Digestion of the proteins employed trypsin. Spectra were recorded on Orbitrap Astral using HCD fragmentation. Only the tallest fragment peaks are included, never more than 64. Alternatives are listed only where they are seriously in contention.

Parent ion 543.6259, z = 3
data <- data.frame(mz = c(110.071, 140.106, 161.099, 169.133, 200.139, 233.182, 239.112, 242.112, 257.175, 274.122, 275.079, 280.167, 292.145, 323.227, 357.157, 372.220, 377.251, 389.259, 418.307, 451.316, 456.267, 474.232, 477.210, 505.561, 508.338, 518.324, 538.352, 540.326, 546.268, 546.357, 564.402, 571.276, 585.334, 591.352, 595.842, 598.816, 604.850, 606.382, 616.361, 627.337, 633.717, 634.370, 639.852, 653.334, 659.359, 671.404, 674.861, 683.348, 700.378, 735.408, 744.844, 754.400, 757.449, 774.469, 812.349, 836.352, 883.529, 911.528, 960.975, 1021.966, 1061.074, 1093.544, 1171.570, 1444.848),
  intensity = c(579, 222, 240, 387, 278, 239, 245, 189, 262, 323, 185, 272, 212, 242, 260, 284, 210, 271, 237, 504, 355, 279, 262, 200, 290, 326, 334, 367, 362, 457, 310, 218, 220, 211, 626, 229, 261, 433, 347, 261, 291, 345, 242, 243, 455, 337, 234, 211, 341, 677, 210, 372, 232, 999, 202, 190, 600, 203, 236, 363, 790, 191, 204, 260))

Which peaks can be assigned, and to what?
b2 +[TMTpro]-LQ = 546.357, b4 +VE = 774.469, b5 +H = 911.528, b5++ = 456.267, b8++ +PVT = 604.850, y2-H2O = 274.122, b4-NH3 = 757.449, b8-H2O++ = 595.842, a5 = 883.529, imm H = 110.071

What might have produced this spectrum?
[TMTpro]-LQVEHPVTEC[Carbamidomethyl]I
Reliability: very high